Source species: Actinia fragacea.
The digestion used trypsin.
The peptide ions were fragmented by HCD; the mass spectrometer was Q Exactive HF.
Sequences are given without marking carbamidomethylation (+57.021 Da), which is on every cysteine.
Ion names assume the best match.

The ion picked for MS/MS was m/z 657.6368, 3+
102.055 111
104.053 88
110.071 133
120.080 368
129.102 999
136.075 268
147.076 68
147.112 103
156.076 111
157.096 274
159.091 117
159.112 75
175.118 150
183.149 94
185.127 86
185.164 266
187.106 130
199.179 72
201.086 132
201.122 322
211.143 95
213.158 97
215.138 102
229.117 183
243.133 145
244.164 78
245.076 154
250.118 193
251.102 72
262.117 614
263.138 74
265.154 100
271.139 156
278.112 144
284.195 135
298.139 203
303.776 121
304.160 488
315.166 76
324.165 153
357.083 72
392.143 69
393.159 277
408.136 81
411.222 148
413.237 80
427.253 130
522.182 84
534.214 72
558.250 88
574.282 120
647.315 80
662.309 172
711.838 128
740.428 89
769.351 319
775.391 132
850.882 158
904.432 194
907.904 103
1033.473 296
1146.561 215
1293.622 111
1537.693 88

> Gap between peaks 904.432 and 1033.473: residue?
It works out to 129.041, which fits glutamate (E) (residue mass 129.043).

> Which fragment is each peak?
y1	175.118
y2	304.160
y4	534.214
y5	662.309
y6	775.391
y7	904.432
y8	1033.473
y9	1146.561
y10	1293.622
y10²⁺	647.315
y11²⁺	711.838
y12	1537.693
y12²⁺	769.351
y13²⁺	850.882
y14²⁺	907.904
b2	157.096
b3	271.139
a2	129.102
LE-CO internal	215.138
LE internal	243.133
DE internal	245.076
NY-CO internal	250.118
NY internal	278.112
DEF internal	392.143
YDE internal	408.136
NYDE internal	522.182
E immonium	102.055
F immonium	120.080
Y immonium	136.075

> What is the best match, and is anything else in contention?
GVNYDEFLEELKDDER
Probability correct: 0.99

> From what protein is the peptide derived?
Coactosin-like protein (LOC116289870, A0A6P8HC14, Actinia tenebrosa), residues 42 to 57.

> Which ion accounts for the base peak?
The ion observed at m/z 129.102 is a2. It represents the first 2 residues (GV), charge 1+, minus CO.

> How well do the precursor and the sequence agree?
Error -1.0 ppm vs. calculated m/z 657.6374.